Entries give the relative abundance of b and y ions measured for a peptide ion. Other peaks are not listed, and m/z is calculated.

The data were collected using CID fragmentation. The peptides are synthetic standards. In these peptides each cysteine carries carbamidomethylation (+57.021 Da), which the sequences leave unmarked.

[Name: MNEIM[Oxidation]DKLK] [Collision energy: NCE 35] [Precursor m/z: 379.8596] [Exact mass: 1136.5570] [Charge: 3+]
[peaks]
	peak(147.113, 6) <y1>
	peak(194.650, 1) <y3(2+)>
	peak(246.091, 6) <b2>
	peak(252.163, 2) <y4(2+)>
	peak(260.197, 2) <y2>
	peak(325.681, 4) <y5(2+)>
	peak(375.133, 1) <b3>
	peak(382.223, 1) <y6(2+)>
	peak(388.292, 2) <y3>
	peak(439.691, 4) <b7(2+)>
	peak(446.744, 25) <y7(2+)>
	peak(488.217, 3) <b4>
	peak(496.233, 14) <b8(2+)>
	peak(503.766, 100) <y8(2+)>
	peak(635.253, 1) <b5>
	peak(650.354, 1) <y5>
	peak(750.280, 1) <b6>
	peak(763.438, 1) <y6>
	peak(878.375, 1) <b7>
	peak(892.481, 1) <y7>
//

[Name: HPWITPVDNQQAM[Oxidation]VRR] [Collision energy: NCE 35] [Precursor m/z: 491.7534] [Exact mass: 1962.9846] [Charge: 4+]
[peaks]
	peak(166.114, 1) <y2(2+)>
	peak(175.119, 2) <y1>
	peak(193.113, 1) <y4(3+)>
	peak(211.103, 1) <b3(2+)>
	peak(235.119, 5) <b2>
	peak(259.478, 1) <y6(3+)>
	peak(267.645, 1) <b4(2+)>
	peak(289.166, 1) <y4(2+)>
	peak(302.164, 1) <y7(3+)>
	peak(318.169, 34) <b5(2+)>
	peak(324.684, 2) <y5(2+)>
	peak(340.179, 1) <y8(3+)>
	peak(366.695, 7) <b6(2+)>
	peak(378.521, 4) <y9(3+)>
	peak(388.713, 4) <y6(2+)>
	peak(411.544, 1) <y10(3+)>
	peak(416.229, 6) <b7(2+)>
	peak(421.198, 1) <b3>
	peak(430.288, 2) <y3>
	peak(443.895, 94) <y11(3+)>
	peak(452.743, 6) <y7(2+)>
	peak(477.577, 22) <y12(3+)>
	peak(509.764, 5) <y8(2+)>
	peak(515.272, 1) <y13(3+)>
	peak(534.282, 17) <b4>
	peak(567.278, 44) <y9(2+)>
	peak(577.298, 2) <y14(3+)>
	peak(577.324, 2) <y4>
	peak(594.793, 2) <b10(2+)>
	peak(597.298, 1) <b15(3+)>
	peak(616.812, 6) <y10(2+)>
	peak(635.330, 27) <b5>
	peak(648.361, 1) <y5>
	peak(658.823, 3) <b11(2+)>
	peak(665.338, 100) <y11(2+)>
	peak(694.341, 2) <b12(2+)>
	peak(715.862, 3) <y12(2+)>
	peak(732.383, 1) <b6>
	peak(767.859, 1) <b13(2+)>
	peak(772.404, 1) <y13(2+)>
	peak(776.420, 1) <y6>
	peak(817.393, 1) <b14(2+)>
	peak(831.451, 1) <b7>
	peak(904.478, 1) <y7>
	peak(946.478, 1) <b8>
	peak(1018.521, 1) <y8>
//

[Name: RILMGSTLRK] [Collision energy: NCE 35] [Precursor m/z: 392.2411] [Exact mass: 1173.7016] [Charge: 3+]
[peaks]
	peak(147.113, 5) <y1>
	peak(152.111, 1) <y2(2+)>
	peak(192.142, 1) <b3(2+)>
	peak(208.653, 2) <y3(2+)>
	peak(257.662, 2) <b4(2+)>
	peak(259.176, 12) <y4(2+)>
	peak(270.192, 8) <b2>
	peak(286.173, 5) <b5(2+)>
	peak(302.692, 20) <y5(2+)>
	peak(303.214, 20) <y2>
	peak(329.689, 2) <b6(2+)>
	peak(331.203, 18) <y6(2+)>
	peak(380.213, 100) <b7(2+)>
	peak(383.277, 77) <b3>
	peak(396.723, 1) <y7(2+)>
	peak(416.298, 22) <y3>
	peak(436.755, 1) <b8(2+)>
	peak(453.265, 12) <y8(2+)>
	peak(514.317, 41) <b4>
	peak(514.805, 41) <b9(2+)>
	peak(517.346, 23) <y4>
	peak(571.338, 25) <b5>
	peak(604.378, 8) <y5>
	peak(658.370, 6) <b6>
	peak(661.399, 21) <y6>
	peak(759.418, 2) <b7>
	peak(792.440, 1) <y7>
	peak(872.502, 1) <b8>
	peak(905.524, 1) <y8>
	peak(1018.608, 1) <y9>
//

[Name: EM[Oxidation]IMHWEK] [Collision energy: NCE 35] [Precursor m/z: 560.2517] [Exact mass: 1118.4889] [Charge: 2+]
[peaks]
	peak(276.155, 16) <y2>
	peak(277.085, 23) <b2>
	peak(300.150, 2) <y4(2+)>
	peak(365.671, 3) <y5(2+)>
	peak(390.169, 15) <b3>
	peak(422.213, 10) <y6(2+)>
	peak(422.678, 4) <b6(2+)>
	peak(462.235, 80) <y3>
	peak(487.199, 5) <b7(2+)>
	peak(495.730, 40) <y7(2+)>
	peak(521.210, 12) <b4>
	peak(599.294, 100) <y4>
	peak(658.269, 27) <b5>
	peak(730.334, 81) <y5>
	peak(843.418, 83) <y6>
	peak(844.348, 54) <b6>
	peak(973.391, 41) <b7>
	peak(990.454, 1) <y7>
//

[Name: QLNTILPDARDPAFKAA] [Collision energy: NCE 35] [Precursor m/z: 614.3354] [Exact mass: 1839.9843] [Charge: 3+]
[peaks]
	peak(242.150, 4) <b2>
	peak(254.150, 1) <y5(2+)>
	peak(289.187, 1) <y3>
	peak(302.676, 1) <y6(2+)>
	peak(356.193, 1) <b3>
	peak(360.190, 1) <y7(2+)>
	peak(436.255, 1) <y4>
	peak(438.240, 1) <y8(2+)>
	peak(457.241, 1) <b4>
	peak(473.759, 75) <y9(2+)>
	peak(507.293, 6) <y5>
	peak(531.272, 3) <y10(2+)>
	peak(561.817, 5) <b10(2+)>
	peak(570.325, 14) <b5>
	peak(579.799, 73) <y11(2+)>
	peak(604.345, 12) <y6>
	peak(619.330, 1) <b11(2+)>
	peak(636.341, 100) <y12(2+)>
	peak(683.409, 2) <b6>
	peak(692.883, 29) <y13(2+)>
	peak(703.375, 1) <b13(2+)>
	peak(719.372, 1) <y7>
	peak(743.407, 15) <y14(2+)>
	peak(776.910, 4) <b14(2+)>
	peak(780.461, 1) <b7>
	peak(800.428, 57) <y15(2+)>
	peak(840.957, 3) <b15(2+)>
	peak(856.970, 2) <y16(2+)>
	peak(876.476, 2) <b16(2+)>
	peak(895.488, 4) <b8>
	peak(946.510, 1) <y9>
	peak(966.525, 1) <b9>
	peak(1061.537, 1) <y10>
	peak(1122.627, 1) <b10>
	peak(1158.590, 1) <y11>
	peak(1271.674, 1) <y12>
//

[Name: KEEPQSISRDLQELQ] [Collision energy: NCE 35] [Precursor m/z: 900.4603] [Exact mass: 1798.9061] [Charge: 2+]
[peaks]
	peak(258.145, 1) <b2>
	peak(260.160, 1) <y2>
	peak(387.187, 4) <b3>
	peak(389.203, 1) <y3>
	peak(450.227, 1) <b8(2+)>
	peak(451.241, 1) <y7(2+)>
	peak(484.240, 2) <b4>
	peak(494.757, 1) <y8(2+)>
	peak(517.262, 1) <y4>
	peak(528.278, 1) <b9(2+)>
	peak(551.299, 1) <y9(2+)>
	peak(585.791, 1) <b10(2+)>
	peak(612.299, 3) <b5>
	peak(630.346, 3) <y5>
	peak(642.333, 3) <b11(2+)>
	peak(699.331, 3) <b6>
	peak(706.362, 11) <b12(2+)>
	peak(707.370, 4) <y12(2+)>
	peak(745.373, 1) <y6>
	peak(770.884, 34) <b13(2+)>
	peak(771.892, 5) <y13(2+)>
	peak(812.415, 8) <b7>
	peak(827.426, 100) <b14(2+)>
	peak(836.413, 5) <y14(2+)>
	peak(988.506, 15) <y8>
	peak(1055.548, 3) <b9>
	peak(1101.590, 3) <y9>
	peak(1170.575, 14) <b10>
	peak(1188.622, 6) <y10>
	peak(1283.659, 7) <b11>
	peak(1316.680, 1) <y11>
	peak(1411.718, 4) <b12>
	peak(1413.733, 20) <y12>
	peak(1540.760, 2) <b13>
	peak(1542.776, 3) <y13>
	peak(1653.844, 2) <b14>
	peak(1671.818, 2) <y14>
//

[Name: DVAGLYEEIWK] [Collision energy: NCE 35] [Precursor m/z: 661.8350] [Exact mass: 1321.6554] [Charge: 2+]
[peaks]
	peak(215.103, 10) <b2>
	peak(286.140, 7) <b3>
	peak(333.192, 12) <y2>
	peak(343.161, 10) <b4>
	peak(446.276, 6) <y3>
	peak(456.245, 39) <b5>
	peak(490.758, 1) <y7(2+)>
	peak(554.787, 47) <y9(2+)>
	peak(575.319, 11) <y4>
	peak(604.322, 1) <y10(2+)>
	peak(619.309, 14) <b6>
	peak(704.361, 24) <y5>
	peak(748.351, 8) <b7>
	peak(867.425, 100) <y6>
	peak(877.394, 5) <b8>
	peak(980.509, 11) <y7>
	peak(990.478, 16) <b9>
	peak(1037.530, 33) <y8>
	peak(1108.567, 35) <y9>
	peak(1176.557, 11) <b10>
//

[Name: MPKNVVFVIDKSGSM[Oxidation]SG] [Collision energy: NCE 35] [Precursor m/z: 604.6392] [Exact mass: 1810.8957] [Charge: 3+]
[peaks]
	peak(179.101, 1) <b3(2+)>
	peak(229.101, 2) <b2>
	peak(236.123, 1) <b4(2+)>
	peak(285.657, 1) <b5(2+)>
	peak(310.107, 3) <y3>
	peak(335.147, 7) <y7(2+)>
	peak(335.191, 7) <b6(2+)>
	peak(357.195, 2) <b3>
	peak(397.139, 6) <y4>
	peak(408.725, 11) <b7(2+)>
	peak(449.203, 31) <y9(2+)>
	peak(454.160, 10) <y5>
	peak(458.260, 67) <b8(2+)>
	peak(471.238, 5) <b4>
	peak(498.737, 16) <y10(2+)>
	peak(514.802, 28) <b9(2+)>
	peak(541.192, 21) <y6>
	peak(570.307, 22) <b5>
	peak(572.271, 62) <y11(2+)>
	peak(572.315, 62) <b10(2+)>
	peak(621.805, 3) <y12(2+)>
	peak(636.363, 36) <b11(2+)>
	peak(669.287, 33) <y7>
	peak(669.375, 33) <b6>
	peak(671.340, 4) <y13(2+)>
	peak(679.879, 14) <b12(2+)>
	peak(708.389, 23) <b13(2+)>
	peak(751.905, 13) <b14(2+)>
	peak(784.314, 57) <y8>
	peak(792.409, 7) <y15(2+)>
	peak(816.444, 33) <b7>
	peak(825.423, 100) <b15(2+)>
	peak(840.935, 8) <y16(2+)>
	peak(897.398, 43) <y9>
	peak(915.512, 25) <b8>
	peak(996.467, 6) <y10>
	peak(1028.596, 3) <b9>
	peak(1143.535, 5) <y11>
	peak(1143.623, 5) <b10>
	peak(1271.718, 1) <b11>
//

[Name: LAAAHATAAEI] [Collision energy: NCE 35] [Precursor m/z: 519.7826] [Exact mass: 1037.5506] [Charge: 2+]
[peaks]
	peak(185.128, 3) <b2>
	peak(256.166, 1) <b3>
	peak(261.145, 8) <y2>
	peak(268.153, 1) <b6(2+)>
	peak(318.677, 1) <b7(2+)>
	peak(327.203, 1) <b4>
	peak(332.182, 4) <y3>
	peak(354.195, 1) <b8(2+)>
	peak(389.714, 6) <b9(2+)>
	peak(403.219, 4) <y4>
	peak(427.722, 1) <y9(2+)>
	peak(454.235, 100) <b10(2+)>
	peak(463.241, 1) <y10(2+)>
	peak(464.262, 2) <b5>
	peak(504.266, 1) <y5>
	peak(535.299, 2) <b6>
	peak(575.304, 1) <y6>
	peak(636.346, 10) <b7>
	peak(707.383, 14) <b8>
	peak(712.362, 1) <y7>
	peak(778.421, 46) <b9>
	peak(783.400, 2) <y8>
	peak(854.437, 10) <y9>
	peak(907.463, 54) <b10>
	peak(925.474, 1) <y10>
//

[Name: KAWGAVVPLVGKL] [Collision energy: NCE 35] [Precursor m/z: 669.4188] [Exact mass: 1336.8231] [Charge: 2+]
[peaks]
	peak(200.139, 2) <b2>
	peak(260.197, 5) <y2>
	peak(307.176, 1) <b6(2+)>
	peak(313.715, 1) <y6(2+)>
	peak(317.218, 21) <y3>
	peak(356.711, 1) <b7(2+)>
	peak(363.250, 1) <y7(2+)>
	peak(386.219, 6) <b3>
	peak(405.237, 4) <b8(2+)>
	peak(416.287, 11) <y4>
	peak(443.240, 4) <b4>
	peak(448.302, 1) <y9(2+)>
	peak(461.779, 4) <b9(2+)>
	peak(511.313, 2) <b10(2+)>
	peak(514.277, 14) <b5>
	peak(529.371, 3) <y5>
	peak(569.853, 6) <y11(2+)>
	peak(603.872, 38) <b12(2+)>
	peak(605.371, 3) <y12(2+)>
	peak(613.346, 56) <b6>
	peak(626.424, 78) <y6>
	peak(712.414, 86) <b7>
	peak(725.492, 29) <y7>
	peak(809.467, 2) <b8>
	peak(824.560, 21) <y8>
	peak(895.598, 11) <y9>
	peak(922.551, 39) <b9>
	peak(952.619, 28) <y10>
	peak(1021.619, 100) <b10>
	peak(1078.641, 40) <b11>
	peak(1138.698, 27) <y11>
	peak(1206.736, 1) <b12>
	peak(1209.735, 24) <y12>
//

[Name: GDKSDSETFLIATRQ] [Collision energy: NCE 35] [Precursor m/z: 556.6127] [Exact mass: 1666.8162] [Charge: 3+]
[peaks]
	peak(173.056, 1) <b2>
	peak(202.616, 1) <y3(2+)>
	peak(238.135, 1) <y4(2+)>
	peak(252.108, 1) <b5(2+)>
	peak(294.677, 13) <y5(2+)>
	peak(301.151, 3) <b3>
	peak(303.178, 20) <y2>
	peak(351.219, 6) <y6(2+)>
	peak(360.146, 1) <b7(2+)>
	peak(388.183, 1) <b4>
	peak(404.225, 56) <y3>
	peak(410.670, 2) <b8(2+)>
	peak(424.753, 5) <y7(2+)>
	peak(475.262, 100) <y4>
	peak(475.277, 100) <y8(2+)>
	peak(484.204, 13) <b9(2+)>
	peak(503.210, 2) <b5>
	peak(588.346, 92) <y5>
	peak(590.242, 3) <b6>
	peak(597.288, 62) <b11(2+)>
	peak(632.806, 48) <b12(2+)>
	peak(683.330, 27) <b13(2+)>
	peak(684.344, 22) <y12(2+)>
	peak(701.430, 12) <y6>
	peak(719.284, 6) <b7>
	peak(748.391, 1) <y13(2+)>
	peak(761.381, 13) <b14(2+)>
	peak(820.332, 5) <b8>
	peak(848.499, 1) <y7>
	peak(949.547, 1) <y8>
	peak(967.400, 13) <b9>
	peak(1078.589, 1) <y9>
	peak(1080.484, 16) <b10>
	peak(1165.621, 1) <y10>
	peak(1193.568, 1) <b11>
	peak(1264.606, 1) <b12>
	peak(1365.653, 1) <b13>
//

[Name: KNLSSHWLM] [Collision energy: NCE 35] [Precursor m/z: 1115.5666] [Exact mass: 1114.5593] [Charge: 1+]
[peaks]
	peak(356.229, 1) <b3>
	peak(443.261, 1) <b4>
	peak(449.222, 1) <y3>
	peak(530.293, 1) <b5>
	peak(586.281, 7) <y4>
	peak(667.352, 21) <b6>
	peak(673.313, 4) <y5>
	peak(760.345, 4) <y6>
	peak(853.432, 68) <b7>
	peak(873.429, 7) <y7>
	peak(966.516, 100) <b8>
	peak(987.472, 20) <y8>
//

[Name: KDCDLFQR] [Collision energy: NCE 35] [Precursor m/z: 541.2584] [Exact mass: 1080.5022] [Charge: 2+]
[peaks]
	peak(175.119, 5) <y1>
	peak(244.129, 6) <b2>
	peak(260.097, 1) <b4(2+)>
	peak(282.169, 1) <y4(2+)>
	peak(303.178, 5) <y2>
	peak(316.639, 1) <b5(2+)>
	peak(390.173, 1) <b6(2+)>
	peak(404.160, 2) <b3>
	peak(419.697, 1) <y6(2+)>
	peak(450.246, 16) <y3>
	peak(477.211, 1) <y7(2+)>
	peak(519.187, 32) <b4>
	peak(563.330, 53) <y4>
	peak(632.271, 6) <b5>
	peak(678.357, 16) <y5>
	peak(779.339, 6) <b6>
	peak(838.388, 50) <y6>
	peak(907.398, 6) <b7>
	peak(953.415, 100) <y7>
//